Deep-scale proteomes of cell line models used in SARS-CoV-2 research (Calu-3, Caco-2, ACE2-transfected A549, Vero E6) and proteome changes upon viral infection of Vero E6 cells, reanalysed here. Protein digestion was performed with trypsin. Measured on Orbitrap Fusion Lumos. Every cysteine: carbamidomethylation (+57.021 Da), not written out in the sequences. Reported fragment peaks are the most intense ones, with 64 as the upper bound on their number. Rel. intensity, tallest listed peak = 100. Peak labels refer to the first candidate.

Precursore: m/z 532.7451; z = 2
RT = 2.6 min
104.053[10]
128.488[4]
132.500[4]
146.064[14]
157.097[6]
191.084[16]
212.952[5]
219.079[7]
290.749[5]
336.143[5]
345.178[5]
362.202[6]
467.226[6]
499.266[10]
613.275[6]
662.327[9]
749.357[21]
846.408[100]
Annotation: [(362.202, "y3 +QSK"), (499.266, "y4 +H"), (662.327, "y5 +Y"), (749.357, "y6 +S"), (846.408, "y7 +P"), (467.226, "y8 2+ +S"), (219.079, "b2 +MS"), (345.178, "y3-NH3"), (191.084, "a2"), (613.275, "internal PSYHQ"), (104.053, "imm(M)")]
Candidate: MSPSYHQSK - confident, 99%
Elemental formula: C45H69N13O15S
Calculated monoisotopic mass: 1063.4757 Da
Share of listed intensity explained: 82%
Backbone bonds with an ion: 6 of 8
Order not shown by the fragments: Q7-K9